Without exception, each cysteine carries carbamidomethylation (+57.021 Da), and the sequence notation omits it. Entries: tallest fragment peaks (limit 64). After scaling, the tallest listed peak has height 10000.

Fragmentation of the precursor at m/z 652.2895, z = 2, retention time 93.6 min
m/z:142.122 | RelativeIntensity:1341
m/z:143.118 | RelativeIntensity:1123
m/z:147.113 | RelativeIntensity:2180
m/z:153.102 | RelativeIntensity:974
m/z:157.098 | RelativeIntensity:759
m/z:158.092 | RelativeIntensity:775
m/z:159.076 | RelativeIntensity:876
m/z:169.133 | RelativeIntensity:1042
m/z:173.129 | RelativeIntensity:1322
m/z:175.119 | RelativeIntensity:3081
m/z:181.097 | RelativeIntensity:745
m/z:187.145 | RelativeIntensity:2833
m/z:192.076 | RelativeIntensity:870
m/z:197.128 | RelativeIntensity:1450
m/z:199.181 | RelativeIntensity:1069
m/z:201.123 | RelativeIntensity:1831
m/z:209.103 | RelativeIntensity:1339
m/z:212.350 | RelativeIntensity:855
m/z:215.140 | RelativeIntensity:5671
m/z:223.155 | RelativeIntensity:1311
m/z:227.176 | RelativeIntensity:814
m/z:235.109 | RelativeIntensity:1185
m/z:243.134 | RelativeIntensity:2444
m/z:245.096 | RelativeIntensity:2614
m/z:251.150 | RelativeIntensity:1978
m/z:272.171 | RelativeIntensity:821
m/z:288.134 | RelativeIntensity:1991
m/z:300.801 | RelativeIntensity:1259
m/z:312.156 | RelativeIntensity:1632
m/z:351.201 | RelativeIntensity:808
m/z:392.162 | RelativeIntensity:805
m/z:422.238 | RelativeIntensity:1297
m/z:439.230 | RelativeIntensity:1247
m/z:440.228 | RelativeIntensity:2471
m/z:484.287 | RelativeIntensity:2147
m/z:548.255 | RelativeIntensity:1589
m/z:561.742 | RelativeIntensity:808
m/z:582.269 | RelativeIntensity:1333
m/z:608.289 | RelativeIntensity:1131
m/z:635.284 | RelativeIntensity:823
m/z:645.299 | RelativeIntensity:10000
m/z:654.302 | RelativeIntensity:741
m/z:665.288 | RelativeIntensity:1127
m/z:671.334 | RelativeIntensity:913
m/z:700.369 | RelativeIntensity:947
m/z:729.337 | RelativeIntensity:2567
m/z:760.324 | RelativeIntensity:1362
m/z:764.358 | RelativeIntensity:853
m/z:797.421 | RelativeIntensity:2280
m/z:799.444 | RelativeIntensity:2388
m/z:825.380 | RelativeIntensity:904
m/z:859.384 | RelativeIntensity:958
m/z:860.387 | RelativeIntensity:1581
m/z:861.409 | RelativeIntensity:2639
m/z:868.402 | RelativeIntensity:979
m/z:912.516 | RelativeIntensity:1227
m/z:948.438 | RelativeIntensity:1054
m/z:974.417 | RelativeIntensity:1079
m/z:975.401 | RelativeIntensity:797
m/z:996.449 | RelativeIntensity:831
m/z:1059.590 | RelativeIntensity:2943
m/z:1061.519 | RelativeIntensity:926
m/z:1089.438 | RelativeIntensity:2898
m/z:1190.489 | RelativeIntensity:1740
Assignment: ITDNMFCAGFK [very likely, 90%]
Modifications: only the fixed ones
Formula: C57H86N14O17S2
Explained intensity: 26%
Bonds covered: 9 of 10
Neutral mass: 1302.564 Da
Matched peaks: 147.11 y1; 187.15 a2; 197.13 b2-H2O; 215.14 b2; 312.16 b3-H2O; 351.20 y3; 422.24 y4; 582.27 y5; 729.34 y6; 860.39 y7; 974.42 y8; 1089.44 y9; 1190.49 y10
Another precursor seems to contribute: PM[Oxidation]FIVNTNVPR/2 at m/z 652.35, with 175.12 y1; 245.10 b2; 272.17 y2; 392.16 b3; 700.37 y6; 799.44 y7; 1059.59 y9

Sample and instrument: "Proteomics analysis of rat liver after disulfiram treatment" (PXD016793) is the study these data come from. Species of origin: Rattus norvegicus. Liver homogenized in sodium deoxycholate buffer, reduced/alkylated (TCEP, chloroacetamide), trypsin digested, SDB-RPS StageTip cleanup; nanoLC C18 120 min gradient, Q Exactive HF-X DDA top20 HCD positive mode; MaxQuant LFQ. Protease for the digest: trypsin. Which fragmentation method? HCD.